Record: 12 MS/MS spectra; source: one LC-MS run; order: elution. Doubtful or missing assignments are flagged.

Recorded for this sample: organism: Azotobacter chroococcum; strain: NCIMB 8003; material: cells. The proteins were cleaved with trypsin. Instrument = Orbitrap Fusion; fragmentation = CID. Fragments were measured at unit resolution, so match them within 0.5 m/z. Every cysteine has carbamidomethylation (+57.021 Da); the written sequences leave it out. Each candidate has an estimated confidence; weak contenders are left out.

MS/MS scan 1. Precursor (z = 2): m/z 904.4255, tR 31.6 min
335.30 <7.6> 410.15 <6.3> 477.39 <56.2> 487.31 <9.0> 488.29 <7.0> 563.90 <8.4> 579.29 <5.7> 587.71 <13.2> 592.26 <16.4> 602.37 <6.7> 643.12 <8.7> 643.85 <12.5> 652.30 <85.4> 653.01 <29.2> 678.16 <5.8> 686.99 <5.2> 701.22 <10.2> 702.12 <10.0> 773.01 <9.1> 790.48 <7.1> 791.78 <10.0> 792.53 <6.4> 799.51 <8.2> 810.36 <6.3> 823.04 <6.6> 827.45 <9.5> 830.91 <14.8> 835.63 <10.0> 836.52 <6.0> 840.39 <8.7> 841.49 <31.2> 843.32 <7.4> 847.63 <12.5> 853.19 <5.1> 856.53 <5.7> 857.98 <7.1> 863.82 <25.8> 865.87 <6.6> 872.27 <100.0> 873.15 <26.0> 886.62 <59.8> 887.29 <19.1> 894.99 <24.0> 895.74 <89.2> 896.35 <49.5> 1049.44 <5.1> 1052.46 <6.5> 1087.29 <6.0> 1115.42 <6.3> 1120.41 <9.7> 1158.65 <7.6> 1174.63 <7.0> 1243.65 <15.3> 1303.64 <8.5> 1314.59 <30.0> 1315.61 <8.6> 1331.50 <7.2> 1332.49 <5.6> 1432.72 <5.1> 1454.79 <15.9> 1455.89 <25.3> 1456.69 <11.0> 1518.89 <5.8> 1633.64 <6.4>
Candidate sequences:
1. QGFGDEPVTREDSNTR, probability 90%
Mods: none
Molecular formula: C73H114N24O30
Monoisotopic mass: 1806.8133 Da
Precursor error: +12.8 ppm
Intensity explained: 38%
Backbone bonds with an ion: 6 of 15
Observed mass: 1806.836 Da
Order not fixed by the main ion series: G2-D5, P7-E11, S13-T15
Peaks accounted for:
477.39,y4+
487.31,b5-H2O+
587.71,y10++
592.26,y5+
652.30,y11++
840.39,y15++
895.74,precursor-H2O++
896.35,precursor-NH3++
1174.63,y10+
1303.64,y11+
1314.59,b12-NH3+
1315.61,b12-NH3+ isotope
1331.50,b12+
1332.49,b12+ isotope
1633.64,b15+

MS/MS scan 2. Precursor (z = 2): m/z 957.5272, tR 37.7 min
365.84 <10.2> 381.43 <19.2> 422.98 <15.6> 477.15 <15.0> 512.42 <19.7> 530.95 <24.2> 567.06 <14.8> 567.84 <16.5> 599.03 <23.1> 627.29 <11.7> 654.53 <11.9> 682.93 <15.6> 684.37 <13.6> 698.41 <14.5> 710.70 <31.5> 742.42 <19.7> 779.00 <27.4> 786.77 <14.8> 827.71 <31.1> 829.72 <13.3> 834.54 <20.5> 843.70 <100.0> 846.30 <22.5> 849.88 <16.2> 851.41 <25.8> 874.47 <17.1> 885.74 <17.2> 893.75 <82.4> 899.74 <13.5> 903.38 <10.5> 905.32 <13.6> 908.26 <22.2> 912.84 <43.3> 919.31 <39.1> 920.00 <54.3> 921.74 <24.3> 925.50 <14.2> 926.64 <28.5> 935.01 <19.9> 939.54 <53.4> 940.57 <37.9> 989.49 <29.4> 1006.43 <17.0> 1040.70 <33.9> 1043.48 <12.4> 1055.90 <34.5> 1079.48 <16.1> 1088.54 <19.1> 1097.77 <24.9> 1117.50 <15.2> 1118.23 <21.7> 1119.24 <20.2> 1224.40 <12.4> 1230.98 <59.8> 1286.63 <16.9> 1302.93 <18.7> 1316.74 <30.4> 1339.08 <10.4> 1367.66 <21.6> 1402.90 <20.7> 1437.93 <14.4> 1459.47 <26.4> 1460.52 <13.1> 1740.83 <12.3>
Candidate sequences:
1. VFHAGTALKDGQIVTSGGR, probability 99%
Mods: none
Molecular formula: C83H136N26O26
Monoisotopic mass: 1913.0119 Da
Precursor error: +14.6 ppm
Intensity explained: 21%
Backbone bonds with an ion: 9 of 18
Observed mass: 1913.040 Da
Order not fixed by the main ion series: H3-G5, T6-A7, Q12-V14, T15-R19
Peaks accounted for:
477.15,y5+
512.42,b5+
684.37,b7+
834.54,y17++
874.47,y9+
908.26,y18++
925.50,b9+
989.49,y10+
1040.70,b10+
1097.77,b11+
1117.50,y11+
1230.98,y12+
1402.90,y14+
1437.93,b14+

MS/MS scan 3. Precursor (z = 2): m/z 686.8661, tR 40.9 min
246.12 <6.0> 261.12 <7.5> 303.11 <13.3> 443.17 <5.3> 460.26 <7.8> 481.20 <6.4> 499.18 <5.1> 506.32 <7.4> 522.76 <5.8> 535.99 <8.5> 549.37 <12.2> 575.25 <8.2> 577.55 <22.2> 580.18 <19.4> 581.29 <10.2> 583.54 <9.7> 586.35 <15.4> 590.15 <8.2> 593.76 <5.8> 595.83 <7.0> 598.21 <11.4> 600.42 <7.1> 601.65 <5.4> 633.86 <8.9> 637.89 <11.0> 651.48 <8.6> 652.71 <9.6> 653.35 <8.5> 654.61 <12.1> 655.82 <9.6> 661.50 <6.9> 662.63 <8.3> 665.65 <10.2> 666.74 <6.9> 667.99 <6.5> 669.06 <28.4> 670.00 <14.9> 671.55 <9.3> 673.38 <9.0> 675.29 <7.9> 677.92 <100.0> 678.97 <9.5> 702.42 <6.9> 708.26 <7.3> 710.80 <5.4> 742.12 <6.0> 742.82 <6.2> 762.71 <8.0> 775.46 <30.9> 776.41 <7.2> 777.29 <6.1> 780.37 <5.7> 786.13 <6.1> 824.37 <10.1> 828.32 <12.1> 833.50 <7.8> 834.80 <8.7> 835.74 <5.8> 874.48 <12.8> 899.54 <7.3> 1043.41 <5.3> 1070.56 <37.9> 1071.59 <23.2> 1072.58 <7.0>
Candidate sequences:
1. SNTPVVSIDAAGNK, probability 99%
Mods: none
Molecular formula: C57H97N17O22
Monoisotopic mass: 1371.6994 Da
Precursor error: +13.3 ppm
Intensity explained: 42%
Backbone bonds with an ion: 7 of 13
Observed mass: 1371.718 Da
Order not fixed by the main ion series: S1-N2, P4-V5, S7-I8, A10-G12, N13-K14
Peaks accounted for:
261.12,y2+
303.11,b3+
443.17,y5-NH3+
460.26,y5+
481.20,b5-H2O+
499.18,b5+
535.99,y11++
575.25,y6+
586.35,y12++
598.21,b6+
677.92,precursor-H2O++
775.46,y8+
776.41,y8+ isotope
780.37,b8-H2O+
874.48,y9+
1070.56,y11+
1071.59,y11+ isotope

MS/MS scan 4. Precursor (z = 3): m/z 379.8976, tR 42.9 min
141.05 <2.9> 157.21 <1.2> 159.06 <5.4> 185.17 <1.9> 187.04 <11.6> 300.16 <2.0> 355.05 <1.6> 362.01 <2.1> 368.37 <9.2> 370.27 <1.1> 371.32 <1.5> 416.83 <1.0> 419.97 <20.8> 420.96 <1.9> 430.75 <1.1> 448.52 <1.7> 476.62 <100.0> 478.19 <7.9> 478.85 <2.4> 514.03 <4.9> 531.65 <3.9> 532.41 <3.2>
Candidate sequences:
1. GEIAHVSALLK, probability 90%
Mods: none
Molecular formula: C51H88N14O15
Monoisotopic mass: 1136.6554 Da
Precursor error: +13.7 ppm
Intensity explained: 74%
Backbone bonds with an ion: 2 of 10
Observed mass: 1136.671 Da
Order not fixed by the main ion series: G1-E2, A4-K11
Peaks accounted for:
159.06,a2+
187.04,b2+
300.16,b3+
419.97,y8++
476.62,y9++

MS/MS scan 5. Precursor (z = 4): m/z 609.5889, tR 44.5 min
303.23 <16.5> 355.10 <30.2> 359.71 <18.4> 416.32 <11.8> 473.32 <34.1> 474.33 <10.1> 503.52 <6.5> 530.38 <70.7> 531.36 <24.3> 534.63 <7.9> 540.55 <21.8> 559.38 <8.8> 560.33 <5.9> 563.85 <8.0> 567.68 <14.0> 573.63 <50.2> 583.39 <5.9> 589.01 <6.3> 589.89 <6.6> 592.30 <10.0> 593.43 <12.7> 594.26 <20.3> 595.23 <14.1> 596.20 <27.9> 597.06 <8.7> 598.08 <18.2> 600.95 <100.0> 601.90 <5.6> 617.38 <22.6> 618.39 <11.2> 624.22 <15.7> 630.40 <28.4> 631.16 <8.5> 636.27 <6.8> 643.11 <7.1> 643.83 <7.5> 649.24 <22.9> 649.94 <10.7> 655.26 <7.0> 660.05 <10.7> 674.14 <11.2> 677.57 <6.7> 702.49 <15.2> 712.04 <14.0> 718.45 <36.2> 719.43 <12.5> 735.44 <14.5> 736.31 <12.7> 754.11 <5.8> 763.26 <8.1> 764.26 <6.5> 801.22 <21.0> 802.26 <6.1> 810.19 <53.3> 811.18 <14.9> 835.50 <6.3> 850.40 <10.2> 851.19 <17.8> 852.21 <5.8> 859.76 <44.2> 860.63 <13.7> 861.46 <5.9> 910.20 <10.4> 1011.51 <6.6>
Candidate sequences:
1. EHKNLLGGLQKGDEVVTSGGIAGR, probability 90%
Mods: none
Molecular formula: C103H175N33O35
Monoisotopic mass: 2434.2928 Da
Precursor error: +13.8 ppm
Intensity explained: 40%
Backbone bonds with an ion: 8 of 23
Observed mass: 2434.326 Da
Order not fixed by the main ion series: E1-L6, G7-V15, A22-R24
Peaks accounted for:
303.23,y3+
416.32,y4+
473.32,y5+
474.33,y5+ isotope
530.38,y6+
531.36,y6+ isotope
573.63,b16+++
617.38,y7+
618.39,y7+ isotope
718.45,y8+
719.43,y8+ isotope
735.44,b6+
810.19,b15++
851.19,y18++
859.76,b16++
910.20,b17++

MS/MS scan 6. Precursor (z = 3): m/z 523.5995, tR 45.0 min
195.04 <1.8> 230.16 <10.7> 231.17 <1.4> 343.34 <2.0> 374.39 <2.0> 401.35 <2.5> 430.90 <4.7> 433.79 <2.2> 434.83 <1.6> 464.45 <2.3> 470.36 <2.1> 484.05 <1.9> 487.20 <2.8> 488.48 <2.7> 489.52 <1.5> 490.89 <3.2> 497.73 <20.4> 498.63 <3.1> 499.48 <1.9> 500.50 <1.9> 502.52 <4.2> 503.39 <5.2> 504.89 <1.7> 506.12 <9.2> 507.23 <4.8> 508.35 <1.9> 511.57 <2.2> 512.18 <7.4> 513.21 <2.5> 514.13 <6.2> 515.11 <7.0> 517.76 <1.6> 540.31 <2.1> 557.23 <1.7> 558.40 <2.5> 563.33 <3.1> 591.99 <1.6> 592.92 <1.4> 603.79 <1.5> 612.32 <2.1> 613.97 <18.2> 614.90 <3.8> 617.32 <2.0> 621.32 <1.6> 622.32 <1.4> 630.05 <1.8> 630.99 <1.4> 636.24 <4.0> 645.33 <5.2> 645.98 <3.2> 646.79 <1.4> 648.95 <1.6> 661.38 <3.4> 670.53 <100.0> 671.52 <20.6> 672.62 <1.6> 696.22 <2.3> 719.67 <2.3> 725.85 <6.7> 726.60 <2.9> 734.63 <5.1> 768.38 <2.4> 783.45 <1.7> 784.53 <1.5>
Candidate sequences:
1. TQLTEEVFDCAKK, probability 99%
Mods: only the fixed ones
Molecular formula: C67H109N17O24S
Monoisotopic mass: 1567.7552 Da
Precursor error: +13.7 ppm
Intensity explained: 42%
Backbone bonds with an ion: 5 of 12
Observed mass: 1567.777 Da
Order not fixed by the main ion series: T1-Q2, E5-V7, F8-D9, C10-K13
Peaks accounted for:
230.16,b2+
506.12,y4+
563.33,y9++
613.97,y10++
670.53,y11++
768.38,y6+

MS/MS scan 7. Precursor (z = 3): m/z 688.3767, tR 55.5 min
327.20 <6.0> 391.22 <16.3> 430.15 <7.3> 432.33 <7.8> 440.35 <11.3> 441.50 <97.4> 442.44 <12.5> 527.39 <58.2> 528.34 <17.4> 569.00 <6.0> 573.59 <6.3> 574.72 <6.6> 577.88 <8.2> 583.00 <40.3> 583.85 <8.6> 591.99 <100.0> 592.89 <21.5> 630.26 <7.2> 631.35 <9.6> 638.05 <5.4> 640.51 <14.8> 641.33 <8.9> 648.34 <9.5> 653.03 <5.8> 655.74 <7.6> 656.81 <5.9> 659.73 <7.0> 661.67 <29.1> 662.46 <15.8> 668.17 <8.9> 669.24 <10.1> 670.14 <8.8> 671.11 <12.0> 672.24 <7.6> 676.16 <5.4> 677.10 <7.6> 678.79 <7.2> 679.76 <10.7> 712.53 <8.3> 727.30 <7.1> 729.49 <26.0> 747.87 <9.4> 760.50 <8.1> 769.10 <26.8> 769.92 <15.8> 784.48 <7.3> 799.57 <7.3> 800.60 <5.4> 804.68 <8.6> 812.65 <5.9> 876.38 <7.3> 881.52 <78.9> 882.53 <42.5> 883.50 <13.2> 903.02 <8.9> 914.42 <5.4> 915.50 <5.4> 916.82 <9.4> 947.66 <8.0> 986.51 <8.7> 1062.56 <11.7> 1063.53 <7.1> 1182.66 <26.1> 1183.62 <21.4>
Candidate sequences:
1. GIRIPGGEADSEPGSLPVVGR, probability 90%
Mods: none
Molecular formula: C88H147N27O30
Monoisotopic mass: 2062.0807 Da
Precursor error: +13.3 ppm
Intensity explained: 57%
Backbone bonds with an ion: 7 of 20
Observed mass: 2062.108 Da
Order not fixed by the main ion series: G1-R3, P5-E12, G14-S15, P17-V19, G20-R21
Peaks accounted for:
327.20,b3+
440.35,b4+
441.50,y9++
527.39,y5+
528.34,y5+ isotope
583.00,b12-H2O++
591.99,b12++
631.35,b13-H2O++
640.51,y6+
712.53,b15++
769.10,b16++
784.48,y8+
812.65,y17++
881.52,y9+
882.53,y9+ isotope
916.82,b19++
1182.66,b12+
1183.62,b12+ isotope

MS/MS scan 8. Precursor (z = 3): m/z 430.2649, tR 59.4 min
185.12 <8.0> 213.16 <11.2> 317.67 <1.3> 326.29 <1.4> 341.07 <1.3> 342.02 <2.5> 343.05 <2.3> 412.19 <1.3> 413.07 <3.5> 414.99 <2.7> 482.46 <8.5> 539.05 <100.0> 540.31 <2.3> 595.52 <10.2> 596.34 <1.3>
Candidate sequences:
1. VLIVDDAFRLK, probability 99%
Mods: none
Molecular formula: C60H101N15O16
Monoisotopic mass: 1287.7551 Da
Precursor error: +13.8 ppm
Intensity explained: 90%
Backbone bonds with an ion: 4 of 10
Observed mass: 1287.773 Da
Order not fixed by the main ion series: V4-D5, D6-K11
Peaks accounted for:
185.12,a2+
213.16,b2+
326.29,b3+
482.46,y8++
539.05,y9++
540.31,b5+
595.52,y10++

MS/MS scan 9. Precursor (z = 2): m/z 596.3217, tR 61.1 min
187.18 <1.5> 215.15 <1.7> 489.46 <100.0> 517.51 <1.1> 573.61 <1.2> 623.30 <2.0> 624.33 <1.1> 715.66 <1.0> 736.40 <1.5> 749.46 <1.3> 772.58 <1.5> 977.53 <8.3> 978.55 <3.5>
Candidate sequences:
1. TLPMFNEALR, probability 60%
2. another sequence or form, probability 40%
Observed mass: 1190.629 Da
Peaks accounted for:
187.18,a2+
215.15,b2+
489.46,y8++
977.53,y8+
978.55,y8+ isotope

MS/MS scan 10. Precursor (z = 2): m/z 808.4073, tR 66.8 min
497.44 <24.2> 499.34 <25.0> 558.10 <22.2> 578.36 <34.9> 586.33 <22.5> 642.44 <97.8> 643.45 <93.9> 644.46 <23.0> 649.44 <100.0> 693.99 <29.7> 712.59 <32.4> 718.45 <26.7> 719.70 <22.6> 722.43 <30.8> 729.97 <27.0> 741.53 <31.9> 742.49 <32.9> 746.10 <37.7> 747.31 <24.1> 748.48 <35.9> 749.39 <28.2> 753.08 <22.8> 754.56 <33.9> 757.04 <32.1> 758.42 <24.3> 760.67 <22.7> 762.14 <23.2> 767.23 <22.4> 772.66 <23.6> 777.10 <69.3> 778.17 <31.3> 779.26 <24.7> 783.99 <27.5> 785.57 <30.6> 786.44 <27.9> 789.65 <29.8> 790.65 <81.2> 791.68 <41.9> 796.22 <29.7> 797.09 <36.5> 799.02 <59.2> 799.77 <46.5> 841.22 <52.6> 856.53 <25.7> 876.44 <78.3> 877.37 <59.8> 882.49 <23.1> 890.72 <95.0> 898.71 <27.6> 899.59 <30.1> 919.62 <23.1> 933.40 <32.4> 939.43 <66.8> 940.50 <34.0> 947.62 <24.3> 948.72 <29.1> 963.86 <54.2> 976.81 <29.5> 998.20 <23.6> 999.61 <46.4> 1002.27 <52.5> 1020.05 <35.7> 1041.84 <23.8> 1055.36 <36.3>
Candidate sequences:
1. YSAAEFAGAVAQFQR, probability 90%
Mods: none
Molecular formula: C73H106N20O22
Monoisotopic mass: 1614.7791 Da
Precursor error: +13.0 ppm
Intensity explained: 11%
Backbone bonds with an ion: 5 of 14
Observed mass: 1614.800 Da
Order not fixed by the main ion series: Y1-F6, G8-A9, Q12-R15
Peaks accounted for:
578.36,y4+
649.44,y5+
748.48,y6+
876.44,y8+
947.62,y9+

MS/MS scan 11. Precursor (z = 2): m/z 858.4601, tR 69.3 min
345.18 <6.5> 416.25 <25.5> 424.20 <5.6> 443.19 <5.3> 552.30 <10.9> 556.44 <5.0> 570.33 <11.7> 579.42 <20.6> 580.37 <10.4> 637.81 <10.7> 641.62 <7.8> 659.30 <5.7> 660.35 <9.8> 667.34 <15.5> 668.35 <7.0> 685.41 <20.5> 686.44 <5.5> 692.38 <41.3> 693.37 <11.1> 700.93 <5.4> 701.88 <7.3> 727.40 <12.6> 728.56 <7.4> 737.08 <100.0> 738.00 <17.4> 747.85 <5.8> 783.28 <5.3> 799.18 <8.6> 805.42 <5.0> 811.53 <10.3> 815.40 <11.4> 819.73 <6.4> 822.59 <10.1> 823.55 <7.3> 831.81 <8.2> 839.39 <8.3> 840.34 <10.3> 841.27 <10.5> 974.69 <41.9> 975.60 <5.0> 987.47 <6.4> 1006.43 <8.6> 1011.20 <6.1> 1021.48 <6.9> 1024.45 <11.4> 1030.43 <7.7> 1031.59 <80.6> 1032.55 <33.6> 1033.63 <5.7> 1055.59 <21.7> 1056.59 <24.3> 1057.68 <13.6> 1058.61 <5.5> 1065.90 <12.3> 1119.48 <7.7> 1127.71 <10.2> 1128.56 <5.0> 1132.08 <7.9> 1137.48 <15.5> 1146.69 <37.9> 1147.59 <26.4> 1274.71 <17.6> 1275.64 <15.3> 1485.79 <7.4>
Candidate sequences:
1. ELAQQDPEILYALGR, probability 99%
Mods: none
Molecular formula: C76H122N20O25
Monoisotopic mass: 1714.8890 Da
Precursor error: +9.7 ppm
Intensity explained: 49%
Backbone bonds with an ion: 9 of 14
Observed mass: 1714.906 Da
Order not fixed by the main ion series: E1-A3, P7-E8, L13-R15
Peaks accounted for:
345.18,y3+
416.25,y4+
424.20,b4-H2O+
552.30,b5-H2O+
570.33,b5+
579.42,y5+
580.37,y5+ isotope
637.81,y11++
667.34,b6-H2O+
685.41,b6+
686.44,b6+ isotope
692.38,y6+
693.37,y6+ isotope
701.88,y12++
805.42,y7+
1006.43,b9-H2O+
1024.45,b9+
1031.59,y9+
1032.55,y9+ isotope
1119.48,b10-H2O+
1137.48,b10+
1146.69,y10+
1147.59,y10+ isotope
1274.71,y11+
1275.64,y11+ isotope

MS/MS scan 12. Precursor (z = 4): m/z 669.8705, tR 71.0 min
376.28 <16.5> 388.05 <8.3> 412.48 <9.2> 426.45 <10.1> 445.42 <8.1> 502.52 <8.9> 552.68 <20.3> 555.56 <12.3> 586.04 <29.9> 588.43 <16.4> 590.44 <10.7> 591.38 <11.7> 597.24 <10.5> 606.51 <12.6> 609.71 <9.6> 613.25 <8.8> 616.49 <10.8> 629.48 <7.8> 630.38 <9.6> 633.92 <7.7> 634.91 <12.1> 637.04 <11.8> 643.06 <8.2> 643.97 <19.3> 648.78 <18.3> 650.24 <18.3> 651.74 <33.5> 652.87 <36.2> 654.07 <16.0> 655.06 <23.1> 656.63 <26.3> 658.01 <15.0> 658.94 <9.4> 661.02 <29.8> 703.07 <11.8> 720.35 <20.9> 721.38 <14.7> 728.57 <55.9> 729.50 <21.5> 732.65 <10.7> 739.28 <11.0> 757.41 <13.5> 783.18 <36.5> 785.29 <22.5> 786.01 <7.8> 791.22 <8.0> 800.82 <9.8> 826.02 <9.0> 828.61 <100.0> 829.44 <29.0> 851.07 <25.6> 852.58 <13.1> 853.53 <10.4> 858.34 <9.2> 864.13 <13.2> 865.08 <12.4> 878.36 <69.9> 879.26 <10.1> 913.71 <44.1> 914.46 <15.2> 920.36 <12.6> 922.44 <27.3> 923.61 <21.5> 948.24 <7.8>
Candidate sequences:
1. KAMFQNMAVSLFEHELIKTTLPK, probability 99%
Mods: none
Molecular formula: C122H198N30O33S2
Monoisotopic mass: 2675.4179 Da
Precursor error: +13.1 ppm
Intensity explained: 34%
Backbone bonds with an ion: 8 of 22
Observed mass: 2675.453 Da
Order not fixed by the main ion series: K1-M3, F4-N6, E13-K23
Peaks accounted for:
426.45,b7++
655.06,y11++
720.35,b6+
728.57,y12++
783.18,y20+++
785.29,y13++
828.61,y14++
878.36,y15++
913.71,y8+ or y16++
922.44,b8+